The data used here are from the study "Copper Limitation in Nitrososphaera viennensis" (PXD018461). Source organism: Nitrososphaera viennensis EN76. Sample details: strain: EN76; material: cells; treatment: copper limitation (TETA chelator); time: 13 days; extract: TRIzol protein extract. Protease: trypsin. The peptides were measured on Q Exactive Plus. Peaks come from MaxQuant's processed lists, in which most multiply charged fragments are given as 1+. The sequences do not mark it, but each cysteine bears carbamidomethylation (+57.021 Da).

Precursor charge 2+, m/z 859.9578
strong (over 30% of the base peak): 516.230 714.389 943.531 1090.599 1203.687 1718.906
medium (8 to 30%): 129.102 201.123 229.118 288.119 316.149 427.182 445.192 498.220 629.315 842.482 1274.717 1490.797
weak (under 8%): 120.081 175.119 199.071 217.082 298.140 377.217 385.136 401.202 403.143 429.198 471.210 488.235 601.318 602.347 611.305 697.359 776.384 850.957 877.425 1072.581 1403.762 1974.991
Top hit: DLSEAIFTKPNNTIR
Chance of being right: 99%
Alternative assignments: none found
PTMs: none | Formula: C75H123N21O25 | Mass error: +0.7 ppm | Intensity explained: 97% | Bond coverage: 9 of 14 | Measured neutral mass: 1717.901 Da | Residues whose order the peaks leave open: D1-L2, P10-I14
Labelled peaks:
- 120.08: immonium F
- 175.12: y1+
- 199.07: SE-H2O internal
- 201.12: a2+
- 217.08: SE internal
- 229.12: b2+
- 288.12: SEA internal
- 298.14: b3-H2O+
- 316.15: b3+
- 377.22: FTK internal
- 401.20: LSEA internal
- 427.18: b4-H2O+
- 445.19: b4+
- 488.24: a5+
- 498.22: b5-H2O+
- 516.23: b5+
- 601.32: a6+
- 602.35: y10++
- 611.31: b6-H2O+
- 629.32: b6+
- 697.36: y6-NH3+
- 714.39: y6+
- 776.38: b7+
- 842.48: y7+
- 850.96: precursor-H2O++
- 877.43: b8+
- 943.53: y8+
- 1072.58: y9-H2O+
- 1090.60: y9+
- 1203.69: y10+
- 1274.72: y11+
- 1403.76: y12+
- 1490.80: y13+
- 1718.91: precursor+